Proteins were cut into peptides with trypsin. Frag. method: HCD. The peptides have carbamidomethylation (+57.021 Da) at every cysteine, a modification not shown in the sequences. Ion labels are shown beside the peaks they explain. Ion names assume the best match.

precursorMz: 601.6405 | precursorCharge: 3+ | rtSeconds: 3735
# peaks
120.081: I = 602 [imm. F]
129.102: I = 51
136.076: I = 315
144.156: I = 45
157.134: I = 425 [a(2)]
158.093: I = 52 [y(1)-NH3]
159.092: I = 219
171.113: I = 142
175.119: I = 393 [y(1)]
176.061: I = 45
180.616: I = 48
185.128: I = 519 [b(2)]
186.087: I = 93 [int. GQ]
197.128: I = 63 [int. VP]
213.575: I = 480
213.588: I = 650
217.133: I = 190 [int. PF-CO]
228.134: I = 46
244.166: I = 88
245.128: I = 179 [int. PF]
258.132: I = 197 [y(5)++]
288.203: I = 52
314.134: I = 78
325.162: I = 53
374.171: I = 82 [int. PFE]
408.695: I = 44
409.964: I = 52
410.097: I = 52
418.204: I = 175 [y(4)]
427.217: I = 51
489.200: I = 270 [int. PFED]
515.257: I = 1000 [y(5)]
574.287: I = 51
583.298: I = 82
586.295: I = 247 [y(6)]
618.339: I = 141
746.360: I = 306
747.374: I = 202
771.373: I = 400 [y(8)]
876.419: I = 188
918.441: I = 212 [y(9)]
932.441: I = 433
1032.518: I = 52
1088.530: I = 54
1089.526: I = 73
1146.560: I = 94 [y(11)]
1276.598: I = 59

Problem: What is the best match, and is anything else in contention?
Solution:
#1 ALVPFEDLFGQAPGGER	firm, 99%

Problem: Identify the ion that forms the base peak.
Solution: m/z 515.257: y(5), the last 5 residues (PGGER), charge 1+.

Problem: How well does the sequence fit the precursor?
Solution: theoretical_mz=601.6406; error=-0.1 ppm.

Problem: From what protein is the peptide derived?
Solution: Evolutionarily conserved signaling intermediate in Toll pathway, mitochondrial (ECSIT, Q9BQ95, Homo sapiens), residues 68 to 84.

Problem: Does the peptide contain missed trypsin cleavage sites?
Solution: Missed sites: 0.